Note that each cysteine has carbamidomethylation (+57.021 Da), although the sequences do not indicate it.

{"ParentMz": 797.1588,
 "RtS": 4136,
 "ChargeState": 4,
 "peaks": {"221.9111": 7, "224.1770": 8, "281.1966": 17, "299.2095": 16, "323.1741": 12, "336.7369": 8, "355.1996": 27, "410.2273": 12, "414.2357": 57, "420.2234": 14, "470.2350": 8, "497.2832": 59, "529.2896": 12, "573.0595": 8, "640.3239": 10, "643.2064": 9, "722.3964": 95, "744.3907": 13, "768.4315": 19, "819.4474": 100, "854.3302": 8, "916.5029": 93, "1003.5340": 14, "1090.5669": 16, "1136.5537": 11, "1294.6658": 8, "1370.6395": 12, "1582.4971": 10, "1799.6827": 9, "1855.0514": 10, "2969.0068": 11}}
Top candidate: GKLDPEKPSDTSDGVSKGPLSSSPPPQPPQR
Confidence: 90%
Alternative assignments: none found
Mods: none; Theoretical neutral mass: 3184.6000 Da; Precursor error: +1.9 ppm; Matched intensity: 80%; Cleavages seen: 11 of 30; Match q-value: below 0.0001; From protein: Uncharacterized protein (LtaPh_2808600, A0A640KKI8); Neutral mass: 3184.606 Da; Order not fixed by the main ion series: G1-L3, P5-E6, P8-D13, G14-S21, P26-Q27, P28-R31
Identified fragments: 819.4474 (y7) | 722.3964 (y6) | 916.5029 (y8) | 497.2832 (y4) | 414.2357 (b4) | 355.1996 (internal-PEK) | 768.4315 (b7) | 281.1966 (b3-H2O) | 1090.5669 (y10) | 299.2095 (b3) | 420.2234 (internal-PPPQ) | 1003.5340 (y9) | 1370.6395 (b13) | 410.2273 (y7^2) | 323.1741 (internal-PPQ) | 640.3239 (b6)

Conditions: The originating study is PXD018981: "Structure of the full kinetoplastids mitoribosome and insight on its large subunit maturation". The study covers Leishmania tarentolae and Trypanosoma cruzi cruzi. Cleaved with trypsin. The spectra come from Q Exactive, and fragmentation was by HCD.